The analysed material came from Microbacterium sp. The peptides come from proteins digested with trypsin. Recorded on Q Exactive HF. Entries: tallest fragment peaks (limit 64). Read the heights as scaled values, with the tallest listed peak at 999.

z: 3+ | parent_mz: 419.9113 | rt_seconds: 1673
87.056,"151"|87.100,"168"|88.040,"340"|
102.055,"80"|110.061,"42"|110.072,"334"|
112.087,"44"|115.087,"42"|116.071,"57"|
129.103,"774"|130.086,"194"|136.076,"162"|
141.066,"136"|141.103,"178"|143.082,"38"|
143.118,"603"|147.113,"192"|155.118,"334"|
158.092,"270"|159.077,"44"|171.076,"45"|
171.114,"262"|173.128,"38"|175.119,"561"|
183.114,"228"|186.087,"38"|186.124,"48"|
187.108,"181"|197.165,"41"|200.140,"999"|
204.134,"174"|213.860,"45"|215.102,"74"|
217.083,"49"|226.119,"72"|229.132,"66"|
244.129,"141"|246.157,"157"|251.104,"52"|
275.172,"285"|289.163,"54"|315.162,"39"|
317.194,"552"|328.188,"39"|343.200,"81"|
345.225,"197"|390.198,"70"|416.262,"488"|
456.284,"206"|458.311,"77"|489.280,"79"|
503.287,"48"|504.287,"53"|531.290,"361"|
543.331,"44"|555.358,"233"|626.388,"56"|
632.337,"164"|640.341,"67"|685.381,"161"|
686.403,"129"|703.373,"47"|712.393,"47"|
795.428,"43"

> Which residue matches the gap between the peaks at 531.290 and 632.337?
The observed gap, 101.047, agrees with the residue mass of threonine (T), 101.048.

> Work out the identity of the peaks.
imm D (88.04), imm R-NH3 (112.09), y1-NH3 (158.09), y1 (175.12), b2-H2O (226.12), y2-NH3 (229.13), b2 (244.13), y2 (246.16), y3 (317.19), int(DVL) (328.19), b3 (343.20), y4 (416.26), b4 (456.28), y5 (531.29), b6 (626.39), y6 (632.34), y7 (703.37)

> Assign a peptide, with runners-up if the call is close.
KDVLVATDVAAR, firm, 99%
Another precursor seems to contribute: NIGIM[+15.9949]AHIDAGK, charge 3, m/z 419.22; its peaks: y1 (147.11), y2 (204.13), y3 (275.17), y4 (390.20), y5 (503.29), y6 (640.34)